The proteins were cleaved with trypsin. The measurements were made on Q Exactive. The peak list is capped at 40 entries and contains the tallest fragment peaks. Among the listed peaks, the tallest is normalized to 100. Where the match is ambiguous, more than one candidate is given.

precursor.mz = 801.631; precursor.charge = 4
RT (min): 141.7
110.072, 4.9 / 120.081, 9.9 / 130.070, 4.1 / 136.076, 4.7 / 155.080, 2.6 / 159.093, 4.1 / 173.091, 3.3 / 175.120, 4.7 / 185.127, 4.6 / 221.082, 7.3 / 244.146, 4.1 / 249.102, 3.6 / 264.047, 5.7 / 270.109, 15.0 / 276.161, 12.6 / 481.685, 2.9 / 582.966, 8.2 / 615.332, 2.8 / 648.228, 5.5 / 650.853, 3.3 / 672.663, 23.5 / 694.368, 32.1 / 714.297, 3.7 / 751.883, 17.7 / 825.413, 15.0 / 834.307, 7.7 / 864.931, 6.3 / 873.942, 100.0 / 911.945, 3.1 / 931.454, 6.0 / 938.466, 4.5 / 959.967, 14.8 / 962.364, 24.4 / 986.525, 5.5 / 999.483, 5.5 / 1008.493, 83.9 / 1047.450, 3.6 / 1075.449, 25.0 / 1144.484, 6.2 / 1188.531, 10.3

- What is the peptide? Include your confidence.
  C(+45.99)VFDHWQILPGDPFDSASRPSQVVAETR
Probability: 0.99

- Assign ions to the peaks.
  y1	175.12
y9	986.53
y11++	615.33
y12++	650.85
y13++	694.37
y14++	751.88
y15++	825.41
y16++	873.94
y16+++	582.97
y17++	931.45
y18++	959.97
y19++	1008.49
y19+++	672.66
b5	648.23
b6	834.31
b7	962.36
b7++	481.69
b8	1075.45
b9	1188.53
y16-H2O++	864.93
y19-H2O++	999.48
a8	1047.45
int(PG)	155.08
int(PGD)	270.11
immonium H	110.07
immonium F	120.08
immonium W	159.09

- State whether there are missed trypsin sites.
  No site was missed.

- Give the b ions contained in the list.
  b5, b6, b7, b8 and b9.